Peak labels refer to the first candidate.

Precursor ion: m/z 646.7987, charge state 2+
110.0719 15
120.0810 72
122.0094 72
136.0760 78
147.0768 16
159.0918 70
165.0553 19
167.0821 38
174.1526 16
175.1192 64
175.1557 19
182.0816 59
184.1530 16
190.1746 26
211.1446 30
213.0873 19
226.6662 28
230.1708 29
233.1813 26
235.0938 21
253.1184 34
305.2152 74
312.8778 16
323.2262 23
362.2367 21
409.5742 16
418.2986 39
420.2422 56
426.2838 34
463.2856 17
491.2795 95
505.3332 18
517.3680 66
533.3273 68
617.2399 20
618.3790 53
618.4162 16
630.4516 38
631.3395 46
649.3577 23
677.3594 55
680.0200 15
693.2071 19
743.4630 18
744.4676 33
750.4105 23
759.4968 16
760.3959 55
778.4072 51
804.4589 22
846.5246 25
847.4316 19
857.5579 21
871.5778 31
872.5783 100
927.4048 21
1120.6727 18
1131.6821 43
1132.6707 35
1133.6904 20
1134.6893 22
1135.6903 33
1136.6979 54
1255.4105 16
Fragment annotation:
y(1) 182.0816
y(2) 253.1184
b(1) 362.2367
b(2) 491.2795
b(3) 677.3594
b(4) 778.4072
b(5) 927.4048
b(4)-H2O 760.3959
a(2) 463.2856
a(4) 750.4105
immonium Y 136.0760
immonium W 159.0918
tag ion 305.2152
Top hit: (+304.21)-GEWTC(+45.99)IAY
Confidence: 99%
Mods: a TMTpro tag on the N-terminus and methylthio (MMTS) blocking on C5; Chemical formula: C52[13C]7H86N10[15N]2O16S2; Precursor mass error: -5.7 ppm; Intensity explained: 29%; Bond coverage: 7 of 7; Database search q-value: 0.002; From protein: Fibronectin (FN1, P02751); Neutral mass: 1291.583 Da

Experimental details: The sample is from Homo sapiens. Sample conditions: strain: LNCaP; material: nuclear lysate. The proteins underwent trypsin digestion. MS/MS on Orbitrap Exploris 480, fragmentation by HCD.